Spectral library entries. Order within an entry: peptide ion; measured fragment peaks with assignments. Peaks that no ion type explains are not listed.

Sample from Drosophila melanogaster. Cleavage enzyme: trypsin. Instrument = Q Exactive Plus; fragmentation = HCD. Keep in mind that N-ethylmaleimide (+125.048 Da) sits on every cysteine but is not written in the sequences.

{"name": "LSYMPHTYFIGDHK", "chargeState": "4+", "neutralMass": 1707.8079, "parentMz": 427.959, "m_z": [120.08, 129.10, 130.09, 136.08, 147.11, 173.13, 201.12, 266.16, 284.17, 438.21, 456.22, 550.27, 559.27, 569.31, 598.80, 607.80, 673.32, 980.48], "height": [77, 49, 12, 100, 25, 27, 16, 17, 40, 12, 42, 20, 31, 11, 22, 40, 17, 24], "assignment": ["F immonium", "y1-H2O", "y1-NH3", "Y immonium", "y1", "a2", "b2", "y2-H2O", "y2", "y4-H2O", "y4", "y9-H2O^2", "y9^2", "y5", "y10-H2O^2", "y10^2", "y11^2", "y8"]}
How sure: 99%